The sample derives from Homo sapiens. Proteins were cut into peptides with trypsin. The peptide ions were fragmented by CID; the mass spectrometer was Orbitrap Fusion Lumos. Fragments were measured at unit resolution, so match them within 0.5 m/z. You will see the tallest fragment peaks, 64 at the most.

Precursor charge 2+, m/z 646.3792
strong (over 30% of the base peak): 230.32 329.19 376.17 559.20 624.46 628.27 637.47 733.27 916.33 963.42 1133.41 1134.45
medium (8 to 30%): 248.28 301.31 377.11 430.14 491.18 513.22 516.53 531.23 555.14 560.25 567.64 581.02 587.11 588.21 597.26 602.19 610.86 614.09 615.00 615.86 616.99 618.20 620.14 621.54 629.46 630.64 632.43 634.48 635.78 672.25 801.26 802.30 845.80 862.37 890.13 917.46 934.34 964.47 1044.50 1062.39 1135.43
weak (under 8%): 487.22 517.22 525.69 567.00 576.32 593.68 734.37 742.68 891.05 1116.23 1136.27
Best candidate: (tmt)-VTELEDK(tmt) - almost certain
PTMs: a TMT 6/10/11-plex tag on the N-terminus and a TMT 6/10/11-plex tag on K7; Precursor error: +0.1 ppm; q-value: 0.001; Protein: Exosome complex component 10 (EXOSC10, Q01780); Measured neutral mass: 1290.744 Da; Stretches of unproven order: none
Peak labels: 329.19 b1+; 376.17 y1+; 377.11 y1+ M+1; 430.14 b2+; 491.18 y2+; 531.23 a3+; 559.20 b3+; 560.25 b3+ M+1; 602.19 y3-H2O+; 620.14 y3+; 637.47 precursor-H2O++; 672.25 b4+; 733.27 y4+; 734.37 y4+ M+1; 801.26 b5+; 802.30 b5+ M+1; 862.37 y5+; 916.33 b6+; 917.46 b6+ M+1; 963.42 y6+; 964.47 y6+ M+1